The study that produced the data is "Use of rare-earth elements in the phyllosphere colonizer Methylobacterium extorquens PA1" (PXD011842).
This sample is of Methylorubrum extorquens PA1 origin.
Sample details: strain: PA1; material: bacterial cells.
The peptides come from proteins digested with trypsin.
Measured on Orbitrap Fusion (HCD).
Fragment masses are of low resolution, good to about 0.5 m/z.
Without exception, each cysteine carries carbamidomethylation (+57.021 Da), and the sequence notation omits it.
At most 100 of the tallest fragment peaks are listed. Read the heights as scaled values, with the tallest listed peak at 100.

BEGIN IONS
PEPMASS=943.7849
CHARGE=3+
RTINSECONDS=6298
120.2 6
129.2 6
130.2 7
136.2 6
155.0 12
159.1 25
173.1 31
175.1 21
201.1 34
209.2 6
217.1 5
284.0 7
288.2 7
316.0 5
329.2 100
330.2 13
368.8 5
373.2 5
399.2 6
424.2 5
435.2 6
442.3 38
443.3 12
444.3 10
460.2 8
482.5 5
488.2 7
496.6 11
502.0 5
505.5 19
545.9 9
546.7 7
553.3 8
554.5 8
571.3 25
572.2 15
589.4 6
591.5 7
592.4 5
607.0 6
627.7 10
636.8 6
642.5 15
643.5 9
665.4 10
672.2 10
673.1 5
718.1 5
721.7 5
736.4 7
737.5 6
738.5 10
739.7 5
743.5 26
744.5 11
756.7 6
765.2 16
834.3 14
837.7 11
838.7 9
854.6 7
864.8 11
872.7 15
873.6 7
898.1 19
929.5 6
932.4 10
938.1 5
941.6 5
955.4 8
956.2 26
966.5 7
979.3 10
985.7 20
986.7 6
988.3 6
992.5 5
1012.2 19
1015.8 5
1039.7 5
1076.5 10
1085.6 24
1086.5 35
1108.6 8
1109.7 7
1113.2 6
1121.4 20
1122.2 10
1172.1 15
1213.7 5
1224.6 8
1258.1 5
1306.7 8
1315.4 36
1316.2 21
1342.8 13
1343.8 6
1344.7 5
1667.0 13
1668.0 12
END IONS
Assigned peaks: y(5) 591.5, y(6) +F 738.5, y(7) +V 837.7, y(8) +E 966.5, y(10) +EE 1224.6, y(14) 1667.0, y(14)^2 834.3, y(15)^2 +K 898.1, y(16)^2 +D 955.4, y(17)^2 +L 1012.2, y(18)^2 +F 1085.6, y(19)^2 +A 1121.4, y(23)^2 1315.4, b(2) +AE 201.1, b(3) +N[Deamidated] 316.0, b(5) +GD 488.2, b(17)^2 932.4, y(1)-NH3 130.2, b(6)-H2O 571.3, a(2) 173.1, a(3) 288.2, a(5) 460.2, imm. F 120.2, y(6) iso1 739.7, y(14) iso1 1668.0
Peptide candidates: {"AEN[Deamidated]GDTAFLDKPESEEEEVFFALLK": 0.95}
Elemental formula: C127H189N27O46
Calculated mass: 2828.3280 Da
Mass error: +1.7 ppm
Explained intensity: 30%
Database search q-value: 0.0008
From protein: Adenosylhomocysteinase (ahcY, A9VYP7)
Taxon: Methylorubrum extorquens
Order not fixed by the main ion series: A1-E2, G4-D5, P12-E15, F21-K25